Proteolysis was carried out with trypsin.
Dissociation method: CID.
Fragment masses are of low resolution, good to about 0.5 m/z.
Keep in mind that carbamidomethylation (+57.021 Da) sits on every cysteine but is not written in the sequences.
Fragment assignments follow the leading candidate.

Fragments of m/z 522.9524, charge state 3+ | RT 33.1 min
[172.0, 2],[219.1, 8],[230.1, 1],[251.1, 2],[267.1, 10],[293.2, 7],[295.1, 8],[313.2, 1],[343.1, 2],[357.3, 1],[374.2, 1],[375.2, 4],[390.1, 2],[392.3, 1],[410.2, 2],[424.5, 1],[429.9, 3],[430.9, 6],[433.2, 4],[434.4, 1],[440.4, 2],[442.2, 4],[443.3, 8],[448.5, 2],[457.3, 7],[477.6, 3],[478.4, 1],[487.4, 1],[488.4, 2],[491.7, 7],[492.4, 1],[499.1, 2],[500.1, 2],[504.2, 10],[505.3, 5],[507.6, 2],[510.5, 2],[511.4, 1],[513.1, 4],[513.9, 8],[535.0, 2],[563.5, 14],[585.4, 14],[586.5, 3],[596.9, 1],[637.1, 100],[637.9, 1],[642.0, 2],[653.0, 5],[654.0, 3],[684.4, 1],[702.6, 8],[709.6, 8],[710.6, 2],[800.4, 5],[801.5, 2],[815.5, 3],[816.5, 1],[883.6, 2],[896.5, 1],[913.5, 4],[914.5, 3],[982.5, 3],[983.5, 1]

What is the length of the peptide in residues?
Residues: 14.

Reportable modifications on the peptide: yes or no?
No modification to report.

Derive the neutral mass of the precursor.
1565.835 Da = 3 × (m/z − 1.00728).

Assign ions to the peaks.
* 375.2 = y3 +TVR
* 585.4 = y5 +PI
* 293.2 = y5^2
* 883.6 = y8 +AQV
* 563.5 = y11^2 +GGK
* 637.1 = y12^2 +F
* 702.6 = y13^2 +M
* 295.1 = b2 +YM
* 499.1 = b4 +FG
* 982.5 = b9
* 267.1 = a2
* 586.5 = y5 isotope
* 983.5 = b9 isotope

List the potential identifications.
YMFGGKAQVPITVR, 99%